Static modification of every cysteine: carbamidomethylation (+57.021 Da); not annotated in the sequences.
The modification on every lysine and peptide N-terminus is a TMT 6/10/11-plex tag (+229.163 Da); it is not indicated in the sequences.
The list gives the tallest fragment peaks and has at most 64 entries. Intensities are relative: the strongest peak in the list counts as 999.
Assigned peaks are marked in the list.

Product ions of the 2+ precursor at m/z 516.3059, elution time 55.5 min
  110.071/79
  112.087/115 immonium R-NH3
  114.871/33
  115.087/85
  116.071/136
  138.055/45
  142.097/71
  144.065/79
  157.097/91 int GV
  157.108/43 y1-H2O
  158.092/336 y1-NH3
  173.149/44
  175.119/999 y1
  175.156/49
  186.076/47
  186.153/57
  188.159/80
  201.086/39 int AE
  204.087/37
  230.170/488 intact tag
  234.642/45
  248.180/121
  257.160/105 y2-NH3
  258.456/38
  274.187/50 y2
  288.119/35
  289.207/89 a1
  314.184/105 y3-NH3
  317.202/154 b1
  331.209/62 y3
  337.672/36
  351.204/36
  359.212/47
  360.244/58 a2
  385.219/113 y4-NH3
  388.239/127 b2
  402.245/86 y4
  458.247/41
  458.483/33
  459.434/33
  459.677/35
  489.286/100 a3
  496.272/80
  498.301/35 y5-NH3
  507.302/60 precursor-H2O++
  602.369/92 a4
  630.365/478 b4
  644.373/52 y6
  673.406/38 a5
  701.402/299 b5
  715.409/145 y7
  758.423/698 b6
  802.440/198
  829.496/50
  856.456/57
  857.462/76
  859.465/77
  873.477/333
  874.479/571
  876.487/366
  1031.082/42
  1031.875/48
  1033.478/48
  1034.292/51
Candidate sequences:
#1 SAEIAGVR [0.98]
Calculated mass: 1030.5974 Da
Precursor mass error: -0.1 ppm
Share of listed intensity explained: 60%
Backbone bonds with an ion: 6 of 7
Source protein: Molybdopterin synthase sulfur carrier subunit (Mocs2, Q9Z224)
Location: 15-22
Taxon: Mus musculus
Neutral mass: 1030.597 Da
Order not shown by the fragments: E3-I4

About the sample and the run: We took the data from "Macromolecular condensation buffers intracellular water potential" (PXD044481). This sample is of Mus musculus origin. Recorded for this sample: material: primary lung fibroblasts; tmt channels: control, hypoosmotic, hyperosmotic, low temperature, high temperature (duplicates) mixed in one run. The proteins were cleaved with trypsin. Spectra were acquired by HCD fragmentation; the instrument was Q Exactive.